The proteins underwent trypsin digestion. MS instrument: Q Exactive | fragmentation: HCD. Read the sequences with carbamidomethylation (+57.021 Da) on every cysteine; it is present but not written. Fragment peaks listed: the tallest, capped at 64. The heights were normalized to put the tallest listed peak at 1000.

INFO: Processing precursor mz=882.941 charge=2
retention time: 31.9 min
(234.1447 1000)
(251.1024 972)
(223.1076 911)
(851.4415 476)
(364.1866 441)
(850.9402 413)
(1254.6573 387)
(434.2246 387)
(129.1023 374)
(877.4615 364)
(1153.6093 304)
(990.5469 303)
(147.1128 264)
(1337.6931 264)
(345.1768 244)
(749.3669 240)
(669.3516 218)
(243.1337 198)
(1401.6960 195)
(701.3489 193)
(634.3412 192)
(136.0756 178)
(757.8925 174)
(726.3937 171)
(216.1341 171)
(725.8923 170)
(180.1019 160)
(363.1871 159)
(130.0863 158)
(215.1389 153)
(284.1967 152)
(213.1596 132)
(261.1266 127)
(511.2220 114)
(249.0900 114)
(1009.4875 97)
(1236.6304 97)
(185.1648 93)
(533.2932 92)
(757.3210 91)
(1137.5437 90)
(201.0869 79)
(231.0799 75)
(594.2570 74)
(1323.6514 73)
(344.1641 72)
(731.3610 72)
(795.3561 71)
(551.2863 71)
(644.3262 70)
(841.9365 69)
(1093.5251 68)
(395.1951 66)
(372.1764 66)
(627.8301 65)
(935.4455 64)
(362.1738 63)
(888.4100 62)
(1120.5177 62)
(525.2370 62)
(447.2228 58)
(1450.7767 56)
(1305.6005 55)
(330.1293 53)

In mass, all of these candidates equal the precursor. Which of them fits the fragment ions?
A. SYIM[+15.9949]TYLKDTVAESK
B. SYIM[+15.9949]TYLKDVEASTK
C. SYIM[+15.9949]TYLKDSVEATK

Best fit: A
Totals of matched b and y ions: 19 for A, 15 for B and 15 for C.

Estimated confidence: secure
Annotation:
- 147.1128: y1
- 234.1447: y2
- 363.1871: y3
- 434.2246: y4
- 533.2932: y5
- 634.3412: y6
- 749.3669: y7
- 877.4615: y8
- 990.5469: y9
- 1153.6093: y10
- 1254.6573: y11
- 627.8301: y11²⁺
- 1401.6960: y12
- 701.3489: y12²⁺
- 757.8925: y13²⁺
- 251.1024: b2
- 364.1866: b3
- 511.2220: b4
- 888.4100: b7
- 129.1023: y1-H2O
- 130.0863: y1-NH3
- 216.1341: y2-H2O
- 345.1768: y3-H2O
- 731.3610: y7-H2O
- 1337.6931: y12-CH4SO
- 669.3516: y12-CH4SO²⁺
- 1450.7767: y13-CH4SO
- 725.8923: y13-CH4SO²⁺
- 447.2228: b4-CH4SO
- 594.2570: b5-H2O
- 757.3210: b6-H2O
- 223.1076: a2
- 850.9402: parent-CH4SO²⁺
- 201.0869: int AE
- 231.0799: int M[+15.9949]T-H2O
- 249.0900: int M[+15.9949]T
- 261.1266: int IM[+15.9949]
- 344.1641: int IM[+15.9949]T-H2O
- 362.1738: int IM[+15.9949]T
- 525.2370: int YIM[+15.9949]T
- 136.0756: imm Y
- 726.3937: y13-CH4SO²⁺ iso1
- 851.4415: parent-CH4SO²⁺ iso1